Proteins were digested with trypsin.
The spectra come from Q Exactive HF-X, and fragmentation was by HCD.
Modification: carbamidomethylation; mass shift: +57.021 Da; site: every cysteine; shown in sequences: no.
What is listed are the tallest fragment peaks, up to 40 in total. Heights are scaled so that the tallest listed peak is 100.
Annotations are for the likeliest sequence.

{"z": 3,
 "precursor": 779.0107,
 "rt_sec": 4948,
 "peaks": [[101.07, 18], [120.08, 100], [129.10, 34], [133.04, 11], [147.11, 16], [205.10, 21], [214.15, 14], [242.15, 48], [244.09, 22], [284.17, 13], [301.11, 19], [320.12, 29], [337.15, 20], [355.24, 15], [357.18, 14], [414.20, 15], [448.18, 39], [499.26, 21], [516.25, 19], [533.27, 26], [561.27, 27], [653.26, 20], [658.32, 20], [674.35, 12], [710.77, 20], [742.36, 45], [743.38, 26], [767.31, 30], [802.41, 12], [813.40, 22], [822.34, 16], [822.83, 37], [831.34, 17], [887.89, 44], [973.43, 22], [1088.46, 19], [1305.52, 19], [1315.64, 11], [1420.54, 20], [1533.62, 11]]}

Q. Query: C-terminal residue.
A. K (lysine).

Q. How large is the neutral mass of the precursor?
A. Neutral mass: 2334.010 Da; formula: (m/z − 1.00728) × 3.

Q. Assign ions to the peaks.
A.
147.11,y1 +K
284.17,y2 +H
499.26,y4 +NT
742.36,y6 +GW
813.40,y7 +A
973.43,y8 +C
1088.46,y9 +D
1305.52,y11 +GC
653.26,y11 2+
1420.54,y12 +D
710.77,y12 2+
1533.62,y13 +I
767.31,y13 2+
831.34,y14 2+ +Q
887.89,y15 2+ +L
205.10,b2 +FG
320.12,b3 +D
448.18,b4 +Q
561.27,b5 +I
674.35,b6 +L
802.41,b7 +Q
129.10,y1-H2O
822.34,y14-H2O 2+
822.83,y14-NH3 2+
533.27,a5
214.15,int QI-CO
242.15,int QI
244.09,int DQ
301.11,int GDQ
355.24,int QIL
357.18,int DQI
414.20,int GDQI
101.07,Imm-Q
120.08,Imm-F
133.04,Imm-C(cam)

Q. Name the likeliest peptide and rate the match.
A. {"FGDQILQIDGCDCAGWNTHK": "99%"}

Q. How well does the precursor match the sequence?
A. Calculated m/z: 779.0125; error: -2.3 ppm.

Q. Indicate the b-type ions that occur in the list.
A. b2, b3, b4, b5, b6 and b7.

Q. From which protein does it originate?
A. Syntenin-2 (Sdcbp2, Q99JZ0), residues 148 to 167.

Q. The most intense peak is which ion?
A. m/z 120.08 is identified as Imm-F, representing the immonium ion of phenylalanine.